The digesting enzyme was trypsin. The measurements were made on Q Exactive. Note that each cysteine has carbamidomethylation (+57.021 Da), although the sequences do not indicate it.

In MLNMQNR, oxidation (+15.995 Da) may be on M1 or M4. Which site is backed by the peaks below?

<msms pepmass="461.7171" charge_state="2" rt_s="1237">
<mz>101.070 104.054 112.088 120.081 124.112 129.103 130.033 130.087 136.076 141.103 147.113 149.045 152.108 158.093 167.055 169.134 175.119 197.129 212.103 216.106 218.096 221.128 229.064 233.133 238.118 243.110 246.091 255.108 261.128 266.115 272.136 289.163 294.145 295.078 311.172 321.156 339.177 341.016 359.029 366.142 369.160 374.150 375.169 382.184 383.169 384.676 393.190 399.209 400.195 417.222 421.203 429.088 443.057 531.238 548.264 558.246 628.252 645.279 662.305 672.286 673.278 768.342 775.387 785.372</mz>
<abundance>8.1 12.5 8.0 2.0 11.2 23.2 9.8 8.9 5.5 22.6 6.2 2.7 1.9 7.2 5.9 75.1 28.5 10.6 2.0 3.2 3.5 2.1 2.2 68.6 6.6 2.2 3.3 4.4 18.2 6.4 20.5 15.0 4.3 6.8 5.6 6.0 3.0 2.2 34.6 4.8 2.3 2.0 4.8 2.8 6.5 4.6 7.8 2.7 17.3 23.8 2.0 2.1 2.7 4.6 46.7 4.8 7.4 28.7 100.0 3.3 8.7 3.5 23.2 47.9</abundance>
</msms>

Localization to M1 is in line with y4 at 548.264, y5 at 662.305 and y6 at 775.387; localization to M4 is not. The modified residue is M1: M[+15.9949]LNMQNR.

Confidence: very strong, 99%
Assigned peaks:
y1 175.119
y2 289.163
y3 417.222
y4 548.264
y5 662.305
y6 775.387
b2 261.128
b3 375.169
y1-NH3 158.093
y2-NH3 272.136
y3-H2O 399.209
y3-NH3 400.195
y4-NH3 531.238
y5-NH3 645.279
b2-CH4SO 197.129
b3-CH4SO 311.172
a2 233.133
int. NM-CO 218.096
int. QN 243.110
int. NM 246.091
int. NMQ 374.150
immonium Q 101.070
immonium M 104.054
immonium R-NH3 112.088